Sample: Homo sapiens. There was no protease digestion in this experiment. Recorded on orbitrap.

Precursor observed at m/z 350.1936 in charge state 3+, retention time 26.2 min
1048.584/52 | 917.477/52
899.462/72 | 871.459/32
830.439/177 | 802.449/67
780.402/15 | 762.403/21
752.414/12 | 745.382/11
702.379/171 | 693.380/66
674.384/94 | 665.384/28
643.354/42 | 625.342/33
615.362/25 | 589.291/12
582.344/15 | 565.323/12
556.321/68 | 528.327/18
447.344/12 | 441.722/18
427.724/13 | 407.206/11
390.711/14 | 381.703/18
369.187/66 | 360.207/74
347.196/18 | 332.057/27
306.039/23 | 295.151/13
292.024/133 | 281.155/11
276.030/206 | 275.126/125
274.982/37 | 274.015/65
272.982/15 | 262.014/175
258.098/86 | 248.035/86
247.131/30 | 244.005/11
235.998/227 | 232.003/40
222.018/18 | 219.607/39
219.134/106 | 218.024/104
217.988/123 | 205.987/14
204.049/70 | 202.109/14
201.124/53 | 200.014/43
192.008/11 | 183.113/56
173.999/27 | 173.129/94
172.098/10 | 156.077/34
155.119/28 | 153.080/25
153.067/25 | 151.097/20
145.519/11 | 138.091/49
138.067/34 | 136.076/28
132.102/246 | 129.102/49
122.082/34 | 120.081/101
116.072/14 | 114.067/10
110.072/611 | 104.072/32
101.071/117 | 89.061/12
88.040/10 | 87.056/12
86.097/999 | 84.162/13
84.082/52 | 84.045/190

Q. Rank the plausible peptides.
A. HHSRALQSI
Match confidence: confident
Close rivals: none in contention

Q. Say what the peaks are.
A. 132.102 -> y1+, 219.134 -> y2+, 347.196 -> y3+, 275.126 -> b2+, 138.067 -> b2++, 589.291 -> b5+, 295.151 -> b5++, 702.379 -> b6+, 830.439 -> b7+, 917.477 -> b8+, 201.124 -> y2-H2O+, 407.206 -> b7-NH3++, 899.462 -> b8-H2O+, 247.131 -> a2+, 674.384 -> a6+, 802.449 -> a7+, 84.045 -> imm. Q-NH3, 86.097 -> imm. L/I, 101.071 -> imm. Q, 110.072 -> imm. H

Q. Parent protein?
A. ATP-dependent zinc metalloprotease YME1L1 (YME1L1, Q96TA2), residues 184 to 192.

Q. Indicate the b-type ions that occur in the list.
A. b2, b5, b6, b7 and b8.

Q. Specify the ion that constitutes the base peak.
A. Peak m/z 86.097 -> imm. L/I: the immonium ion of leucine or isoleucine.